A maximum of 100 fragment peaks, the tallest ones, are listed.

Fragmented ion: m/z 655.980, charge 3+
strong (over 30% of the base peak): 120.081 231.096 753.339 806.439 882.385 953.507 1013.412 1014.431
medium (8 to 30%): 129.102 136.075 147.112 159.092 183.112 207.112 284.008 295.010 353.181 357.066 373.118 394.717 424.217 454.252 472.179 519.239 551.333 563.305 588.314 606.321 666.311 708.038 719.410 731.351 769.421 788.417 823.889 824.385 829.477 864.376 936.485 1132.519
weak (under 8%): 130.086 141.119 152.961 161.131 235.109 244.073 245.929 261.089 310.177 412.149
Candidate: KYNSLLSFMESFNEEK
Estimated confidence: 99%
PTMs: none | Elemental formula: C88H132N20O29S | Monoisotopic mass: 1964.9190 Da | Intensity explained: 64% | Bond coverage: 9 of 15 | Species: Homo sapiens | Precursor neutral mass: 1964.918 Da | Residues the ladder does not order: K1-L5, N13-E15
Fragment assignments: immonium F 120.081 | y1-H2O 129.102 | y1-NH3 130.086 | immonium Y 136.075 | y1 147.112 | int. SF-CO 207.112 | int. SF 235.109 | int. ME 261.089 | b7-H2O^2 394.717 | y4 519.239 | b5-H2O 588.314 | b5 606.321 | y5 666.311 | b6 719.410 | y6 753.339 | b7-H2O 788.417 | b7 806.439 | y7-H2O 864.376 | y7 882.385 | b8-NH3 936.485 | b8 953.507 | y8 1013.412

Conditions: The sample comes from Homo sapiens. Protease used: trypsin. MS/MS fragmentation: HCD.